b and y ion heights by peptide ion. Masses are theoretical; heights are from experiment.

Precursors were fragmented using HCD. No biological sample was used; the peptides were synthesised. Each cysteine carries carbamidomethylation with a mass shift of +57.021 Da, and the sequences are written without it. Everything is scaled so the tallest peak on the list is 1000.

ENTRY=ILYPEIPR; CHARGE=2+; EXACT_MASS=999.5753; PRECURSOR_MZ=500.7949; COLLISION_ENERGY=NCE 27
227.1754, 640 b2
272.1717, 40 y2
306.1792, 440 y5^2+
385.2558, 70 y3
387.7109, 450 y6^2+
390.2387, 60 b3
514.2984, 80 y4
611.3511, 1000 y5
774.4145, 520 y6
887.4985, 80 y7

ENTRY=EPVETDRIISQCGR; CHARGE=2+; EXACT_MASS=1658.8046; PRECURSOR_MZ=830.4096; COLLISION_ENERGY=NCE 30
175.1190, 77 y1
392.1711, 38 y3
495.2691, 423 y8^2+
603.3064, 154 y10^2+
607.2617, 115 y5
717.3619, 77 y12^2+
720.3458, 77 y6
765.8883, 1000 y13^2+
833.4298, 77 y7

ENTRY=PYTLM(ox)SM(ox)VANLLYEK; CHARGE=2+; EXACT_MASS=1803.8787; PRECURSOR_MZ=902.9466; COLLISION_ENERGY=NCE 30
147.1128, 660 y1
261.1234, 710 b2
276.1554, 370 y2
362.1711, 1000 b3
439.2187, 870 y3
475.2551, 270 b4
552.3028, 410 y4
622.2905, 280 b5
665.3868, 140 y5
779.4298, 370 y6
850.4669, 340 y7
854.4202, 240 y14^2+
949.5353, 260 y8
955.4263, 140 b8
1096.5707, 120 y9
1140.5063, 210 b10
1183.6028, 410 y10
1253.5905, 200 b11
1330.6382, 280 y11
1443.7222, 140 y12
1544.7699, 160 y13

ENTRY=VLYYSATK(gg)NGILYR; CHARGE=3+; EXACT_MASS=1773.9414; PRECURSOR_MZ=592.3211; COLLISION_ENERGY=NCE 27
175.1190, 160 y1
213.1598, 670 b2
338.1823, 180 y2
376.2231, 110 b3
451.2664, 360 y3
489.2800, 120 y7^2+
539.8038, 200 y8^2+
575.3224, 150 y9^2+
618.8384, 500 y10^2+
621.3719, 230 y5
700.3701, 410 y11^2+
735.4148, 390 y6
781.9017, 1000 y12^2+
977.5527, 170 y7
1078.6003, 140 y8
1149.6375, 80 y9
1236.6696, 300 y10

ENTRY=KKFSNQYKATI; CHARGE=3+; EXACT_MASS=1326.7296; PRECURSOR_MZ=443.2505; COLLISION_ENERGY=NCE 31
129.1022, 1000 b2^2+
132.1019, 520 y1
233.1496, 230 y2
257.1972, 70 b2
303.1739, 170 b5^2+
432.2816, 230 y4
491.2976, 140 b4
512.7823, 80 b8^2+
548.3009, 90 b9^2+
595.3450, 260 y5
598.8248, 90 b10^2+
605.3406, 130 b5
733.3992, 60 b6
896.4625, 220 b7

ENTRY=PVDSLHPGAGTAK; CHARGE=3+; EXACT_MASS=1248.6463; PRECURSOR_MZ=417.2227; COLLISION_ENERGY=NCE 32
147.1128, 400 y1
197.1284, 270 b2
218.1499, 140 y2
301.1689, 340 y7^2+
312.1554, 260 b3
319.1976, 50 y3
325.1689, 70 b6^2+
369.6983, 100 y8^2+
376.2191, 120 y4
399.1874, 260 b4
402.2060, 20 b8^2+
447.2562, 70 y5
469.7563, 50 y10^2+
504.2776, 460 y6
512.2715, 60 b5
527.2698, 130 y11^2+
552.2776, 80 b12^2+
576.8040, 100 y12^2+
601.3304, 1000 y7
649.3304, 100 b6
738.3893, 100 y8
938.5054, 20 y10

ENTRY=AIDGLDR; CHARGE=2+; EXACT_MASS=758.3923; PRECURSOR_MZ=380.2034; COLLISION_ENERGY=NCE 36
175.1190, 860 y1
185.1284, 130 b2
290.1459, 90 y2
403.2299, 30 y3
460.2514, 1000 y4
575.2784, 800 y5
688.3624, 20 y6

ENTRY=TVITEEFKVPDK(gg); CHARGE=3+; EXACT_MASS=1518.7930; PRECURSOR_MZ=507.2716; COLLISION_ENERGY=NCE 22
201.1234, 440 b2
237.1214, 30 y3^2+
261.1557, 70 y1
314.2074, 50 b3
376.1827, 20 y2
424.2372, 20 y6^2+
473.2354, 290 y3
524.2897, 10 b9^2+
553.2798, 70 y8^2+
572.3038, 40 y4
603.8037, 260 y9^2+
660.3457, 1000 y10^2+
700.3988, 50 y5
709.8799, 20 y11^2+
847.4672, 190 y6
948.5037, 20 b8
976.5098, 50 y7
1047.5721, 30 b9
1105.5524, 60 y8

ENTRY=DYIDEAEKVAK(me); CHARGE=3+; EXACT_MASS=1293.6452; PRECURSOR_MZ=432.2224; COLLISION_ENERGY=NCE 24
161.1284, 10 y1
232.1656, 20 y2
279.0975, 100 b2
330.2080, 30 y6^2+
331.2340, 20 y3
394.7292, 90 y7^2+
452.2427, 490 y8^2+
459.3289, 20 y4
508.7848, 1000 y9^2+
588.3715, 30 y5
590.3164, 40 y10^2+
659.4086, 60 y6
788.4512, 60 y7
903.4782, 70 y8

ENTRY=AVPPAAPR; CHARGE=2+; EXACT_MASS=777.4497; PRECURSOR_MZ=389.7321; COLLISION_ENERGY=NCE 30
171.1128, 40 b2
175.1190, 10 y1
256.1530, 600 y5^2+
272.1717, 20 y2
304.6794, 1000 y6^2+
343.2088, 30 y3
414.2459, 120 y4
511.2987, 610 y5
608.3515, 260 y6

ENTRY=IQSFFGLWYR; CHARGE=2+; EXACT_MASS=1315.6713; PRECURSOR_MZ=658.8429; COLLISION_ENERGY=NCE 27
175.1190, 30 y1
242.1499, 380 b2
329.1819, 80 b3
338.1823, 50 y2
476.2504, 10 b4
524.2616, 100 y3
602.3009, 30 y9^2+
637.3456, 30 y4
694.3671, 210 y5
841.4355, 200 y6
988.5040, 160 y7
1075.5360, 1000 y8
1203.5946, 50 y9

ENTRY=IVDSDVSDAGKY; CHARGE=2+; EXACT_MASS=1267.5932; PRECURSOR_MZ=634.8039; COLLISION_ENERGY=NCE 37
182.0812, 130 y1
213.1598, 1000 b2
310.1761, 790 y2
328.1867, 300 b3
367.1976, 790 y3
415.2187, 20 b4
438.2347, 970 y4
471.2142, 20 y9^2+
530.2457, 80 b5
553.2617, 430 y5
640.2937, 870 y6
739.3621, 420 y7
854.3890, 150 y8
941.4211, 330 y9
1056.4480, 790 y10
1155.5165, 210 y11